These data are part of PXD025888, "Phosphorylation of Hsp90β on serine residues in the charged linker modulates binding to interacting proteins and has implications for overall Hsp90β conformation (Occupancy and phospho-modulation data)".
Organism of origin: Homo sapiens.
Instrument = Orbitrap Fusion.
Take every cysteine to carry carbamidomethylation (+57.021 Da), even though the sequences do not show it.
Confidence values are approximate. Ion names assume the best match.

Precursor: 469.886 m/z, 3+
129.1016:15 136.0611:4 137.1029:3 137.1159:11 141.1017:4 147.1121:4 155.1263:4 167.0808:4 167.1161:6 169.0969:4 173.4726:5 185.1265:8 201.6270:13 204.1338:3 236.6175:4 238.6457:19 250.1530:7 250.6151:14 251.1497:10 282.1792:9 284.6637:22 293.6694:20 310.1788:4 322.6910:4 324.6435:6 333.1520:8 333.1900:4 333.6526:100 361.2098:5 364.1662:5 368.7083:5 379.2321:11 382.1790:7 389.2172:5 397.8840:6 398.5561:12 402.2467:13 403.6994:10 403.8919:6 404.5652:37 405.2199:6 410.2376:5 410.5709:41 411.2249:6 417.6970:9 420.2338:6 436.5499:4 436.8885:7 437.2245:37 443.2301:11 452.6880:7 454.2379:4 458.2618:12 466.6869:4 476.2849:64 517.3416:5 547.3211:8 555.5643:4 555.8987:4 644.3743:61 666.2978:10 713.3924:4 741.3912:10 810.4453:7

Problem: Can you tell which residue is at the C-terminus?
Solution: Arginine, written R.

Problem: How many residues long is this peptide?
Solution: Length: 11 residues.

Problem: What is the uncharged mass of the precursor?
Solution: Evaluating 3 × (m/z − 1.00728) gives 1406.636 Da.

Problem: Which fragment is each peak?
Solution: [(185.13, "y1"), (282.18, "y2"), (379.23, "y3"), (476.28, "y4"), (238.65, "y4^2"), (547.32, "y5"), (644.37, "y6"), (322.69, "y6^2"), (167.12, "b2^2"), (250.62, "b3^2"), (466.69, "b7^2"), (713.39, "y7-H3PO4"), (810.45, "y8-H3PO4"), (402.25, "b3-H3PO4"), (201.63, "b3-H3PO4^2"), (250.15, "b4-H3PO4^2"), (666.30, "b5-H3PO4"), (333.65, "b5-H3PO4^2"), (382.18, "b6-H3PO4^2"), (417.70, "b7-H3PO4^2"), (437.22, "parent-H3PO4^3"), (141.10, "int. PA-CO"), (169.10, "int. PA")]

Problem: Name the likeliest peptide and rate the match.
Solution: R[Label:13C(6)15N(4)]R[Label:13C(6)15N(4)]S[Phospho]PS[Phospho]PAPPPR[Label:13C(6)15N(4)] - 0.99